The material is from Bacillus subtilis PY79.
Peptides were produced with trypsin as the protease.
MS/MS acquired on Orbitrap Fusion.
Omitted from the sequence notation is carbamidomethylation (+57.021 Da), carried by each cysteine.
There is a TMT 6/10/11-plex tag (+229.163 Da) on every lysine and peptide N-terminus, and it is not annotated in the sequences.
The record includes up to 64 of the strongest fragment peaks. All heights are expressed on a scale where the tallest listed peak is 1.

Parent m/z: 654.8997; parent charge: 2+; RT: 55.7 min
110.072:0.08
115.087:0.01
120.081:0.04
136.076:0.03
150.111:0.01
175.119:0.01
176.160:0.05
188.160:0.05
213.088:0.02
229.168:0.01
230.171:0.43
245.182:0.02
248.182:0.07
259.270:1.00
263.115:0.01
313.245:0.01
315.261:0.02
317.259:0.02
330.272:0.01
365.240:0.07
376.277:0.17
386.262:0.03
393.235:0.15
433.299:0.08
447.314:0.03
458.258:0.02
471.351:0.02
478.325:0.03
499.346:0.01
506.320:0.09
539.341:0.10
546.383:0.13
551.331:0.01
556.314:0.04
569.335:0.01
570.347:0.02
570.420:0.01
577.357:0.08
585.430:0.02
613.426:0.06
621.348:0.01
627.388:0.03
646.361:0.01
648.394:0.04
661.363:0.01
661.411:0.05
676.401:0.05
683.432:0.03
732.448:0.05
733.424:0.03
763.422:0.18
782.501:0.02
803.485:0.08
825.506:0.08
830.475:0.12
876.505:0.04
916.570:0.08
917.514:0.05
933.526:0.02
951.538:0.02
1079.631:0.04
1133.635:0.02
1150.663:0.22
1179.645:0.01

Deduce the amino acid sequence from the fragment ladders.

The uncharged mass of the precursor at m/z 654.8997 (2+) is 1307.785 Da.

y ladder, read from the C-terminal end, beginning with water plus a proton (19.018):
y1 376.277: +357.259 = K(+229.16)
y2 433.299: +57.022 = G
y3 546.383: +113.084 = L/I
y4 661.411: +115.028 = D
y5 732.448: +71.037 = A
y6 803.485: +71.037 = A
y7 916.570: +113.085 = L/I
Between the last y ion and the whole peptide (MH+): 392.22 = Y with the terminal +229.16

b-ion ladder, read starting at the N-terminus, from a single proton (1.007):
b1 393.235: +392.228 = Y with the terminal +229.16
b2 506.320: +113.085 = L/I
b3 577.357: +71.037 = A
b4 648.394: +71.037 = A
b5 763.422: +115.028 = D
b6 876.505: +113.083 = L/I
b7 933.526: +57.021 = G
From the last b ion to the whole peptide (MH+, less water): 357.26 = K(+229.16)

Match = YLAADLGK, mass (calc.) = 1307.785 Da. The ladders do not distinguish L from I.

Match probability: 99%
Marked peaks: 230.171 -> cleaved tag | 763.422 -> b5 | 376.277 -> y1 | 393.235 -> b1 | 546.383 -> y3 | 506.320 -> b2 | 577.357 -> b3 | 803.485 -> y6 | 433.299 -> y2 | 916.570 -> y7 | 365.240 -> a1 | 732.448 -> y5 | 661.411 -> y4 | 876.505 -> b6 | 648.394 -> b4 | 136.076 -> imm Y | 478.325 -> a2 | 933.526 -> b7